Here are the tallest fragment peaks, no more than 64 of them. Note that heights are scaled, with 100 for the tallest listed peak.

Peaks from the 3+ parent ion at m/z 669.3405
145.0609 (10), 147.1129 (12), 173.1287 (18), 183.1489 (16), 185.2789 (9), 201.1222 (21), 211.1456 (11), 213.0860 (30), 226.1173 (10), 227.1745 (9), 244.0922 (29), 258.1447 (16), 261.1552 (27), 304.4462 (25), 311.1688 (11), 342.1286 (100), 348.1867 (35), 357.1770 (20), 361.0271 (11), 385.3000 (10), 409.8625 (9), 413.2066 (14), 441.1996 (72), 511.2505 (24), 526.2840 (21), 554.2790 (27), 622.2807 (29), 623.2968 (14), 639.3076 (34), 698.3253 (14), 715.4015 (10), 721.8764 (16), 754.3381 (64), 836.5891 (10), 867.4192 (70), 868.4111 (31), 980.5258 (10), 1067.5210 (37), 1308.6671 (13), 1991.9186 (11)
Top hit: SGIPDEVLQSILDQYSNK
Conf.: almost certain, 99%
Modified residues: none
Bond coverage: 11 of 17
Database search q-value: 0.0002
Protein's organism: Homo sapiens
Precursor neutral mass: 2005.000 Da
Order not fixed by the main ion series: S1-G2, P4-V7, L8-Q9, S10-I11
Ions assigned:
| m/z | ion |
|---|---|
| 147.1129 | y1 |
| 261.1552 | y2 |
| 348.1867 | y3 |
| 511.2505 | y4 |
| 639.3076 | y5 |
| 754.3381 | y6 |
| 867.4192 | y7 |
| 1067.5210 | y9 |
| 1308.6671 | y11 |
| 145.0609 | b2 |
| 258.1447 | b3 |
| 698.3253 | b7 |
| 622.2807 | y5-NH3 |
| 173.1287 | internal SI-CO |
| 183.1489 | internal IP-CO |
| 201.1222 | internal SI |
| 211.1456 | internal IP |
| 213.0860 | internal PD |
| 227.1745 | internal IL |
| 244.0922 | internal DQ |
| 342.1286 | internal PDE |
| 357.1770 | internal LDQ |
| 441.1996 | internal PDEV |
| 554.2790 | internal PDEVL |

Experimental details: The material is from Homo sapiens. Protein cleavage by trypsin. Acquisition instrument: Q Exactive HF. Where isotope peaks gave a fragment's charge, it was converted to its singly charged m/z.